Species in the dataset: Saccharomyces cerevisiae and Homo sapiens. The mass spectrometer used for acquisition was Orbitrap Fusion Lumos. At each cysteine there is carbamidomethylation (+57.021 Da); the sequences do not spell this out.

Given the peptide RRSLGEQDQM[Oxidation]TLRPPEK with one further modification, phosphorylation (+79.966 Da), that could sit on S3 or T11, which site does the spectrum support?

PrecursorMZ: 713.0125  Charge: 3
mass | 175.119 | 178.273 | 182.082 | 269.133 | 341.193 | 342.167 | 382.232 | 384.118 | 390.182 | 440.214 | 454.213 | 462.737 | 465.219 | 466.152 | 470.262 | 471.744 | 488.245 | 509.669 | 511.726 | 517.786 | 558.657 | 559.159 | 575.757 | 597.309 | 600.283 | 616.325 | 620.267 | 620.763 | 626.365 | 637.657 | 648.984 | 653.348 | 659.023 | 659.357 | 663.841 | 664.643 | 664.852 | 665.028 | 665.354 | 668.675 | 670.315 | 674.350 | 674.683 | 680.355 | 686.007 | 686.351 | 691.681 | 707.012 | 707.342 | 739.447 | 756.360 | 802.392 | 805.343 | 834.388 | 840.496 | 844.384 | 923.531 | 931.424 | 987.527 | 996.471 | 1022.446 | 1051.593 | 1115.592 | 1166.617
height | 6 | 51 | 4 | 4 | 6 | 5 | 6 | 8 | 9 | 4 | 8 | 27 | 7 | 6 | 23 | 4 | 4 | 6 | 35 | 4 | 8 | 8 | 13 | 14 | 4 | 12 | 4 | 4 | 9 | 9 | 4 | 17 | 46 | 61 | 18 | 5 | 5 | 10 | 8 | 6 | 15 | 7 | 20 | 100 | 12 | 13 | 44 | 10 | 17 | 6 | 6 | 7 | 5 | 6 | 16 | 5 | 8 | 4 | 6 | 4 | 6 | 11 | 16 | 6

The site is S3: RRS[Phospho]LGEQDQM[Oxidation]TLRPPEK. Take b8 2+ at 511.726, y7 at 840.496 and y9 at 1115.592: this evidence fits S3 and not T11.

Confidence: 99%
Peak identities:
| m/z | ion |
|---|---|
| 341.193 | b6-H3PO4 2+ |
| 382.232 | b3-H3PO4 |
| 390.182 | b6 2+ |
| 454.213 | b7 2+ |
| 462.737 | b8-H3PO4 2+ |
| 470.262 | y4 |
| 511.726 | b8 2+ |
| 575.757 | b9 2+ |
| 600.283 | b10-H3PO4 2+ |
| 626.365 | y5 |
| 680.355 | parent-H3PO4 3+ |
| 691.681 | parent-CH4SO 3+ |
| 707.012 | parent-H2O 3+ |
| 707.342 | parent-NH3 3+ |
| 739.447 | y6 |
| 834.388 | b13 2+ |
| 840.496 | y7 |
| 923.531 | y8-CH4SO |
| 987.527 | y8 |
| 1022.446 | b8 |
| 1051.593 | y9-CH4SO |
| 1115.592 | y9 |
| 1166.617 | y10-CH4SO |